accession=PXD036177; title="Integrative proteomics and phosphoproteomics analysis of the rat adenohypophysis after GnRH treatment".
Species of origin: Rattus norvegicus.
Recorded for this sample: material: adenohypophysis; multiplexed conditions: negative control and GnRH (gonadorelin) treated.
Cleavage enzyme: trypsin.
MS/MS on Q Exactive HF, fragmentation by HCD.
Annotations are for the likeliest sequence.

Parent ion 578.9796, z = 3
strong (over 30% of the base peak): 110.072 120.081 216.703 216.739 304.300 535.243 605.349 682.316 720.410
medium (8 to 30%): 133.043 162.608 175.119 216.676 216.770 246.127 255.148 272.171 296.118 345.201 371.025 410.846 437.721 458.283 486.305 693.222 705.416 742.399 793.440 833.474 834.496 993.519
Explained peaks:
175.119: y1
272.171: y2
486.305: y4
720.410: y6
833.474: y7
993.519: y8
345.201: b1
458.283: b2
605.349: b3
742.399: b4
255.148: y2-NH3
110.072: immonium H
120.081: immonium F
133.043: immonium C(cam)
Likeliest peptide: [+229.1629]-DLFHC[+57.0215]LSFTIPR
Confidence in the match: 0.99
PTMs: a TMT 6/10/11-plex tag on the N-terminus and carbamidomethylation on C5
Chemical formula: C77[13C]4H124N19[15N]O20S
Monoisotopic mass: 1733.9126 Da
Mass error: +2.5 ppm
Intensity explained: 50%
Cleavages seen: 9 of 11
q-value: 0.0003
Residues the ladder does not order: S7-F8, T9-I10